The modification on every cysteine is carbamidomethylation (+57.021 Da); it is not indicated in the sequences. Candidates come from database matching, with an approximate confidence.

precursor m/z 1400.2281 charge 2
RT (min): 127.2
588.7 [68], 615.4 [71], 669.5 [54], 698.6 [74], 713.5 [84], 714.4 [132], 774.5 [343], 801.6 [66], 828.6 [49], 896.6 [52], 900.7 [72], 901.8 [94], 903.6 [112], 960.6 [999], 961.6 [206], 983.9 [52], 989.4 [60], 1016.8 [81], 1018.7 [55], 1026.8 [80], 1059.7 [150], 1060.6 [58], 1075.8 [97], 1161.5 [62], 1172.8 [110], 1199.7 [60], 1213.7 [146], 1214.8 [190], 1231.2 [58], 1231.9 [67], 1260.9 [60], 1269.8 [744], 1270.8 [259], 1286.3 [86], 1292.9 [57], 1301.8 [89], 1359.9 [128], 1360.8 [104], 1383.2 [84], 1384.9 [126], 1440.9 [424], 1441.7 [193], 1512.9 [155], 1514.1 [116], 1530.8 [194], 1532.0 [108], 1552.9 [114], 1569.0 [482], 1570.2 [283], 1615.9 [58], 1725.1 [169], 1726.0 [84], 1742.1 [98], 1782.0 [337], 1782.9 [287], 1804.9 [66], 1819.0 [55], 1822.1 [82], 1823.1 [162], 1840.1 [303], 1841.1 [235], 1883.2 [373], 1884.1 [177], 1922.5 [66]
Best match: VVANTFVWTGGVQGNPLVGESGLEVNR - probable
Mods: none
Bond coverage: 11 of 26
Protein match: NADH dehydrogenase-like protein YjlD (yjlD, P80861)
Stretches of unproven order: V1-W8, G11-V12, G14-N15, S21-R27
Peak identities:
588.7 [68] "?", 615.4 [71] "b6-NH3", 669.5 [54] "y6-H2O", 698.6 [74] "?", 713.5 [84] "b7-H2O", 714.4 [132] "b7-NH3", 774.5 [343] "y7", 801.6 [66] "?", 828.6 [49] "?", 896.6 [52] "?", 900.7 [72] "b8-NH3", 901.8 [94] "?", 903.6 [112] "y8", 960.6 [999] "y9", 961.6 [206] "y9 iso1", 983.9 [52] "?", 989.4 [60] "?", 1016.8 [81] "?", 1018.7 [55] "b9", 1026.8 [80] "?", 1059.7 [150] "y10", 1060.6 [58] "y10 iso1", 1075.8 [97] "b10 or y21-H2O^2", 1161.5 [62] "?", 1172.8 [110] "y11", 1199.7 [60] "?", 1213.7 [146] "b12-H2O", 1214.8 [190] "b12-NH3", 1231.2 [58] "?", 1231.9 [67] "b12", 1260.9 [60] "?", 1269.8 [744] "y12", 1270.8 [259] "y12 iso1", 1286.3 [86] "?", 1292.9 [57] "?", 1301.8 [89] "?", 1359.9 [128] "b13", 1360.8 [104] "b13 iso1", 1383.2 [84] "?", 1384.9 [126] "?", 1440.9 [424] "y14", 1441.7 [193] "?", 1512.9 [155] "b15-H2O", 1514.1 [116] "?", 1530.8 [194] "b15", 1532.0 [108] "b15 iso1", 1552.9 [114] "?", 1569.0 [482] "y15", 1570.2 [283] "y15 iso1", 1615.9 [58] "?", 1725.1 [169] "y17", 1726.0 [84] "y17 iso1", 1742.1 [98] "?", 1782.0 [337] "y18", 1782.9 [287] "y18 iso1", 1804.9 [66] "?", 1819.0 [55] "?", 1822.1 [82] "b18-H2O", 1823.1 [162] "b18-NH3", 1840.1 [303] "b18", 1841.1 [235] "b18 iso1", 1883.2 [373] "y19", 1884.1 [177] "y19 iso1", 1922.5 [66] "?"

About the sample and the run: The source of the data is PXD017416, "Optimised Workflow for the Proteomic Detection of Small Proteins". Source organism: Bacillus subtilis subsp. subtilis str. 168. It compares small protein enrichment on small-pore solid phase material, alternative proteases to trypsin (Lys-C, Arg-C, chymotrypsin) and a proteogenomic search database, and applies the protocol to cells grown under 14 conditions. The sample: strain: 168 trp+; material: cells; extract: trypsin digest; method: LTQ Orbitrap Elite, CID. The digest was prepared with trypsin. The data were collected using CID fragmentation. Fragment tolerance: 0.5 m/z.